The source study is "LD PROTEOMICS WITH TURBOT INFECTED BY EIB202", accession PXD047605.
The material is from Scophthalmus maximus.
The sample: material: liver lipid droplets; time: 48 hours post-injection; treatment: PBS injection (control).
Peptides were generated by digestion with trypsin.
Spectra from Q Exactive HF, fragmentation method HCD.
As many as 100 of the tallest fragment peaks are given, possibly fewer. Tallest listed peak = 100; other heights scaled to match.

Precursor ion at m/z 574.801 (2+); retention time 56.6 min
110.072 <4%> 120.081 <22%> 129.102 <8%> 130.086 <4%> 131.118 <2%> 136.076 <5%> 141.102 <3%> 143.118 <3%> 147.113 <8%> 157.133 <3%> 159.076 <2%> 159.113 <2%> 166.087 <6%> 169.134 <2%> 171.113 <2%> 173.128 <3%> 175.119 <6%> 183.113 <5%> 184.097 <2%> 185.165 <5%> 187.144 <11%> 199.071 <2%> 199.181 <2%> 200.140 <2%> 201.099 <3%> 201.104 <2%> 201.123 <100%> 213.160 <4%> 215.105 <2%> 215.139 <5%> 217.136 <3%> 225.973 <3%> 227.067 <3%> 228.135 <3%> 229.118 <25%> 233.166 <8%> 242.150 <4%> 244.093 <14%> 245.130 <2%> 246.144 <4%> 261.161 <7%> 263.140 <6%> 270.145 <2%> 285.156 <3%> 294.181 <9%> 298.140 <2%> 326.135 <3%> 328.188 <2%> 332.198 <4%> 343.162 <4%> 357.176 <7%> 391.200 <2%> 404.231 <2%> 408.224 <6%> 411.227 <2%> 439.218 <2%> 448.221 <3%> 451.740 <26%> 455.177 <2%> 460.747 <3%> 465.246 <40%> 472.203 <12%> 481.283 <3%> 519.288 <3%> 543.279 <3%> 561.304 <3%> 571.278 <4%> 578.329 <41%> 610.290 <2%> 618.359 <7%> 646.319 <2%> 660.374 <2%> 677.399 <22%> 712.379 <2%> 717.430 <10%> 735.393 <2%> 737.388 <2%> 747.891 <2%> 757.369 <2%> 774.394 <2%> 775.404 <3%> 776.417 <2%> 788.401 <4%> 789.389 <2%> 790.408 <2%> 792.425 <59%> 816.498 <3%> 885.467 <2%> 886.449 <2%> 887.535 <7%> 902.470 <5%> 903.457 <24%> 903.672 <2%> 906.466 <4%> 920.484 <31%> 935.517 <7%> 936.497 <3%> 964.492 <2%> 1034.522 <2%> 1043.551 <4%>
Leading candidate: DLQDVLGNFK [high, 99%]
Modifications: none
Molecular formula: C51H81N13O17
Calculated monoisotopic mass: 1147.5873 Da
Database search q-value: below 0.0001
Neutral mass: 1147.587 Da
Residues whose order the peaks leave open: D1-L2
Peak annotations:
y1: 147.113
y2: 294.181
y3: 408.224
y4: 465.246
y5: 578.329
y6: 677.399
y7: 792.425
y8: 920.484
y8^2: 460.747
b2: 229.118
b3: 357.176
b4: 472.203
b5: 571.278
y1-H2O: 129.102
y1-NH3: 130.086
y3-NH3: 391.200
y4-NH3: 448.221
y5-NH3: 561.304
y6-NH3: 660.374
y7-NH3: 775.404
y8-H2O: 902.470
y8-NH3: 903.457
y8-H2O^2: 451.740
b4-NH3: 455.177
a2: 201.123
a5: 543.279
internal LG-CO: 143.118
internal LG: 171.113
internal VL-CO: 185.165
internal VL: 213.160
internal DV: 215.105
internal LQ: 242.150
internal QD: 244.093
internal LGN: 285.156
internal DVL: 328.188
internal QDV: 343.162
imm F: 120.081